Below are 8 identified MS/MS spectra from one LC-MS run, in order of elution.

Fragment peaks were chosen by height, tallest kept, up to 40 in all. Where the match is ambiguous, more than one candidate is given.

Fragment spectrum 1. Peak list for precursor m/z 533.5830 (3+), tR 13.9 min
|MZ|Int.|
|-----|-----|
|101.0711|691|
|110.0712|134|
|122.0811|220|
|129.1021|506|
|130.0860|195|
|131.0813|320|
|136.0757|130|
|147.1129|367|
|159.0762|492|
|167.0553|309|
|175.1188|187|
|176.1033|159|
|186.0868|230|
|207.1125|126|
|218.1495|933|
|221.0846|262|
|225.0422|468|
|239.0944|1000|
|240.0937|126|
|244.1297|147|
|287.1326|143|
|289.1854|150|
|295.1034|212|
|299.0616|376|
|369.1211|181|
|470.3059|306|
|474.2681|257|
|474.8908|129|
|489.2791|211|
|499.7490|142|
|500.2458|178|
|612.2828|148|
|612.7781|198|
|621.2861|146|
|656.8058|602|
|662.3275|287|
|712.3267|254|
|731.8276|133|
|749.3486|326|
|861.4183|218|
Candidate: TGQAQDHAQGMGQAAK
Confidence: 99%
Molecular formula: C63H103N23O24S | Explained intensity: 60% | Bonds covered: 11 of 15
Ions assigned: 218.1495 = y2 | 101.0711 = imm. Q | 656.8058 = y13^2 | 129.1021 = y1-H2O | 159.0762 = b2 | 147.1129 = y1 | 749.3486 = y15^2 | 131.0813 = a2 | 662.3275 = y7 | 474.2681 = y5 | 712.3267 = y14-NH3^2 | 186.0868 = int(GQ) | 861.4183 = y9 | 612.7781 = y12-NH3^2 | 130.0860 = y1-NH3 | 500.2458 = y10^2 isotope | 289.1854 = y3 | 612.2828 = y12-H2O^2 | 621.2861 = y12^2 | 287.1326 = b3 | 499.7490 = y10^2 | 110.0712 = imm. H

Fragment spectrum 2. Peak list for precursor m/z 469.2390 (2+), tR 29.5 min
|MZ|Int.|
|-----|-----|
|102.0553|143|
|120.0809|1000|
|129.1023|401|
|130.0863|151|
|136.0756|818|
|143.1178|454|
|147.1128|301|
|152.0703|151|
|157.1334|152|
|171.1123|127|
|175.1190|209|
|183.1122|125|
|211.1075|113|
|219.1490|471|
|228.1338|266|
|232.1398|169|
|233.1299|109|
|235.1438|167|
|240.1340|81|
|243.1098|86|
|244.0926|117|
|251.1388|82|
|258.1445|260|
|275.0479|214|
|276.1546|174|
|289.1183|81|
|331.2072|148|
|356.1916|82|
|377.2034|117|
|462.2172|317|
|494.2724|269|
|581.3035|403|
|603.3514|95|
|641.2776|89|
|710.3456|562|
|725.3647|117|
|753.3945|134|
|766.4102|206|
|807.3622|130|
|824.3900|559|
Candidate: INESYVGR
Confidence: 99%
Molecular formula: C40H64N12O14 | Explained intensity: 39% | Bonds covered: 7 of 7
Ions assigned: 136.0756 = imm. Y | 710.3456 = y6 | 824.3900 = y7 | 581.3035 = y5 | 494.2724 = y4 | 228.1338 = b2 | 175.1190 = y1 | 232.1398 = y2 | 331.2072 = y3 | 102.0553 = imm. E | 807.3622 = y7-NH3 | 211.1075 = b2-NH3

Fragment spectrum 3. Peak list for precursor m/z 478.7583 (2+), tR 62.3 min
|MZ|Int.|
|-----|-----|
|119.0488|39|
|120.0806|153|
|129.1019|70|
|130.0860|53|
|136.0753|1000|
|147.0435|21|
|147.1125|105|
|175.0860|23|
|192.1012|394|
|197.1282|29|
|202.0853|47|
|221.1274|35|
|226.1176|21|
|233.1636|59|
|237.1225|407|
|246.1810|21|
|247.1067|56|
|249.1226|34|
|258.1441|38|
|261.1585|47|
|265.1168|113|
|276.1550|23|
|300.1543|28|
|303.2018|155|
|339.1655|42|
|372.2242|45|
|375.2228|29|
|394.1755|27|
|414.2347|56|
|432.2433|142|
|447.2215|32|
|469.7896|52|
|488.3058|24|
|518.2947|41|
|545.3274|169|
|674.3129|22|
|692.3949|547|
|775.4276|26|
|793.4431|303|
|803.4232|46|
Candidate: YTFIEGVK
Confidence: 99%
Molecular formula: C46H69N9O13 | Explained intensity: 80% | Bonds covered: 7 of 7 | Source protein: T-complex protein 1 subunit zeta (AXG93_777s1070, A0A176VNV5) | Protein's organism: Marchantia polymorpha
Ions assigned: 136.0753 = imm. Y | 692.3949 = y6 | 237.1225 = a2 | 793.4431 = y7 | 545.3274 = y5 | 303.2018 = y3 | 120.0806 = imm. F | 432.2433 = y4 | 265.1168 = b2 | 147.1125 = y1 | 129.1019 = y1-H2O | 233.1636 = int(FI-CO) | 414.2347 = y4-H2O | 247.1067 = b2-H2O | 130.0860 = y1-NH3 | 261.1585 = int(FI) | 221.1274 = int(TF-CO) | 249.1226 = int(TF) | 447.2215 = int(FIEG) | 300.1543 = int(IEG) | 394.1755 = b3-H2O | 775.4276 = y7-H2O | 246.1810 = y2

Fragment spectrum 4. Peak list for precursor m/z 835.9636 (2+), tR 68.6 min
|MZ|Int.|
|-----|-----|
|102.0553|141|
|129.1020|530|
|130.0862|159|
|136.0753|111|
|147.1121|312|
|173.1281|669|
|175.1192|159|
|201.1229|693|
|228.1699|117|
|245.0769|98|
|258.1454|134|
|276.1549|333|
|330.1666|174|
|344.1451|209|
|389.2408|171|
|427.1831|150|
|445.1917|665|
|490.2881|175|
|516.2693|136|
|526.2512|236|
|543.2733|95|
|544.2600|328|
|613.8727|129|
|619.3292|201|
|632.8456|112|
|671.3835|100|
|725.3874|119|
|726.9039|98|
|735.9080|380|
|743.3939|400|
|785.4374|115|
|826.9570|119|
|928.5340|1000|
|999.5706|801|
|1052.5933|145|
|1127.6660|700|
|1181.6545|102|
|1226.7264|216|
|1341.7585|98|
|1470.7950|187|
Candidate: TVEDVKAPVIETIEK
Confidence: 99%
Molecular formula: C74H127N17O26 | Explained intensity: 97% | Bonds covered: 12 of 14
Ions assigned: 928.5340 = y8 | 999.5706 = y9 | 1127.6660 = y10 | 201.1229 = b2 | 173.1281 = a2 | 445.1917 = b4 | 129.1020 = y1-H2O | 743.3939 = b7 | 735.9080 = y13^2 | 276.1549 = y2 | 544.2600 = b5 | 147.1121 = y1 | 526.2512 = b5-H2O | 1226.7264 = y11 | 344.1451 = int(VED) | 619.3292 = y5 | 1470.7950 = y13 | 490.2881 = y4 | 330.1666 = b3 | 389.2408 = y3 | 130.0862 = y1-NH3 | 427.1831 = b4-H2O | 1052.5933 = b10 | 102.0553 = imm. E | 516.2693 = a5 | 258.1454 = y2-H2O | 613.8727 = y11^2 | 725.3874 = b7-H2O | 826.9570 = precursor-H2O^2 | 228.1699 = int(VK) | 785.4374 = y14^2 | 632.8456 = b12-H2O^2 | 1181.6545 = b11 | 671.3835 = y12^2 | 245.0769 = int(ED) | 726.9039 = y13-H2O^2 | 1341.7585 = y12

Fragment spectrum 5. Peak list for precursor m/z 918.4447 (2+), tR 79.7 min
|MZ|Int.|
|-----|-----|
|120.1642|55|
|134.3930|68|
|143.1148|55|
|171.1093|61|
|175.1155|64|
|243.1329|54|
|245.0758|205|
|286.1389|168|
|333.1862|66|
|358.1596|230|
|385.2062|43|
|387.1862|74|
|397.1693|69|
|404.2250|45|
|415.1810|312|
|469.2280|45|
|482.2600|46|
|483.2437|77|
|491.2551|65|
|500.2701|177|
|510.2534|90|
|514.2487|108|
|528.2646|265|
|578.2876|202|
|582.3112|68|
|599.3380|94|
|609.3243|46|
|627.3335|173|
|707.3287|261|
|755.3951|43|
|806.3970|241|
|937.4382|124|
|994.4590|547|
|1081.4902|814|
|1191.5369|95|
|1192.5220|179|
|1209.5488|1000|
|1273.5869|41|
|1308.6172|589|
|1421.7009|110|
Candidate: GLDELVQSGMVESSASAR
Confidence: 99%
Molecular formula: C74H126N22O30S | Explained intensity: 90% | Bonds covered: 13 of 17 | Source protein: Aminotransferase class I/classII large domain-containing protein (AXG93_1508s1070, A0A176WCJ0) | Protein's organism: Marchantia polymorpha
Ions assigned: 1209.5488 = y12 | 1081.4902 = y11 | 1308.6172 = y13 | 994.4590 = y10 | 415.1810 = b4 | 528.2646 = b5 | 707.3287 = y7 | 806.3970 = y8 | 358.1596 = int(LDE) | 245.0758 = int(DE) | 578.2876 = y6 | 1192.5220 = y12-NH3 | 500.2701 = a5 | 627.3335 = b6 | 286.1389 = b3 | 937.4382 = y9 | 1421.7009 = y14 | 1191.5369 = y12-H2O | 599.3380 = a6 | 510.2534 = b5-H2O | 387.1862 = a4 | 397.1693 = b4-H2O | 333.1862 = y3 | 491.2551 = y5 | 243.1329 = int(EL) | 609.3243 = b6-H2O | 404.2250 = y4 | 755.3951 = b7

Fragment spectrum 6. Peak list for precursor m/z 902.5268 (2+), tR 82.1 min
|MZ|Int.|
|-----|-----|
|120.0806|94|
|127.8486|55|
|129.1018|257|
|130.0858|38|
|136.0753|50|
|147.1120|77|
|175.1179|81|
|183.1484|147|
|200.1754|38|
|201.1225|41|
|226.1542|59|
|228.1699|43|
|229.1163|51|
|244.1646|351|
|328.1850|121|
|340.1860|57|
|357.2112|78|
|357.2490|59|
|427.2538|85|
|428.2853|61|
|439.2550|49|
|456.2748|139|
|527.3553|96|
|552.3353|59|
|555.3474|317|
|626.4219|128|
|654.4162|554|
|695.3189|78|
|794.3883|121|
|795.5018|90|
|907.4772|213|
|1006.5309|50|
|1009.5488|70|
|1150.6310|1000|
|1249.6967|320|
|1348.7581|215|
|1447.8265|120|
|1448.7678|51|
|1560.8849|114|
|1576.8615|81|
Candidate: KVEVVVPEEPLEVLPK
Confidence: 99%
Molecular formula: C84H142N18O25 | Explained intensity: 79% | Bonds covered: 9 of 15 | Source protein: W2 domain-containing protein (AXG93_685s1060, A0A176WF14) | Protein's organism: Marchantia polymorpha
Ions assigned: 1150.6310 = y10 | 654.4162 = b6 | 244.1646 = y2 | 1249.6967 = y11 | 555.3474 = b5 | 129.1018 = y1-H2O | 456.2748 = b4 | 626.4219 = a6 | 328.1850 = int(VEV) | 1560.8849 = b14 | 527.3553 = a5 | 795.5018 = y7 | 427.2538 = int(VEVV) | 1576.8615 = y14 | 357.2112 = b3 | 695.3189 = int(PEEPLE) | 147.1120 = y1 | 1009.5488 = b9 | 428.2853 = a4 | 357.2490 = y3 | 552.3353 = int(PLEVL) | 226.1542 = y2-H2O | 340.1860 = b3-NH3 | 229.1163 = int(VE) | 439.2550 = b4-NH3 | 228.1699 = b2 | 201.1225 = int(VE-CO) | 200.1754 = a2 | 130.0858 = y1-NH3

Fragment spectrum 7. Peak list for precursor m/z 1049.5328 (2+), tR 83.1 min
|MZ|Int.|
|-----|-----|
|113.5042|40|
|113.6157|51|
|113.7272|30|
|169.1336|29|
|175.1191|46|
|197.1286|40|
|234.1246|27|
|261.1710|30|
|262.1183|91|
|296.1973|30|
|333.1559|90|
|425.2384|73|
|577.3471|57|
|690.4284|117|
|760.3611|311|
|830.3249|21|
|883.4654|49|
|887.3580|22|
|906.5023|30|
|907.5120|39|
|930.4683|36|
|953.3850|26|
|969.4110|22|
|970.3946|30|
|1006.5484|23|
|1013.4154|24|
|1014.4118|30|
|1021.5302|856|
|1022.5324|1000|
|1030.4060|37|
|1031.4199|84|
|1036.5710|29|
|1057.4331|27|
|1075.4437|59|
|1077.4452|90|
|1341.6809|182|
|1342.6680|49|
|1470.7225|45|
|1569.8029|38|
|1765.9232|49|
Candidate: NFAPVVEPQSVAVPGSGEWK
Confidence: 90%
Molecular formula: C96H144N24O29 | Explained intensity: 26% | Bonds covered: 7 of 19
Ions assigned: 760.3611 = y7 | 1341.6809 = y13 | 262.1183 = b2 | 333.1559 = b3 | 425.2384 = int(PVVE) | 883.4654 = y17^2 | 1765.9232 = y17 | 1470.7225 = y14 | 1569.8029 = y15 | 930.4683 = y9 | 296.1973 = int(PVV) | 234.1246 = a2

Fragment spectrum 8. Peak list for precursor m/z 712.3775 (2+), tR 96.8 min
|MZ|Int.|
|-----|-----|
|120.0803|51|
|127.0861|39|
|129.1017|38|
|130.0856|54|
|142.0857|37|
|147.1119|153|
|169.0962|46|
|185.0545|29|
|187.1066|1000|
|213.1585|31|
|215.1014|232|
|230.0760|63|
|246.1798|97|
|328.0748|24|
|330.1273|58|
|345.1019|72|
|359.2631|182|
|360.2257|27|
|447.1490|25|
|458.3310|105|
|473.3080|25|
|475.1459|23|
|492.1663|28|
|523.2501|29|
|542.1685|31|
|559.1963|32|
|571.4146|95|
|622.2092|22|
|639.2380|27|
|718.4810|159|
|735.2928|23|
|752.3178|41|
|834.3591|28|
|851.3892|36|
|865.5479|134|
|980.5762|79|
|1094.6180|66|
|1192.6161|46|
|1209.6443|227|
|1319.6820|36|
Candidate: DVDNDFFLVLVK
Confidence: 99%
Molecular formula: C67H102N14O20 | Explained intensity: 88% | Bonds covered: 10 of 11 | Source protein: MPN domain-containing protein (AXG93_1817s1060, A0A176VLR1) | Protein's organism: Marchantia polymorpha
Ions assigned: 187.1066 = a2 | 215.1014 = b2 | 1209.6443 = y10 | 359.2631 = y3 | 718.4810 = y6 | 147.1119 = y1 | 865.5479 = y7 | 458.3310 = y4 | 246.1798 = y2 | 571.4146 = y5 | 980.5762 = y8 | 345.1019 = int(DND) | 1094.6180 = y9 | 230.0760 = int(DN) | 330.1273 = b3 | 130.0856 = y1-NH3 | 120.0803 = imm. F | 1192.6161 = y10-NH3 | 129.1017 = y1-H2O | 559.1963 = b5 | 213.1585 = int(LV) | 542.1685 = b5-NH3 | 523.2501 = int(DFFL) | 492.1663 = int(DNDF) | 360.2257 = int(FLV) | 473.3080 = int(FLVL)

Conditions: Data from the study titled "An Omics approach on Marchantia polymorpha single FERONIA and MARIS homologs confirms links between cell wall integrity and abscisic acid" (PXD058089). The sample analysed here came from Marchantia polymorpha. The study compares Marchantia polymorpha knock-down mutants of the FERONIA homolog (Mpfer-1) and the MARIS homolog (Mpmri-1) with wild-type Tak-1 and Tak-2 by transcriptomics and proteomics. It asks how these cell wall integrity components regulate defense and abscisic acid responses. Sample conditions: run type: fraction series; material: thallus with rhizoids; pooled conditions: Tak-1, Tak-2, Mpfer-1, Mpmri-1; extract: strong cation exchange fractionation; fraction: SCX fraction 6. Protease: trypsin. Spectra were recorded on Q Exactive Plus using HCD fragmentation.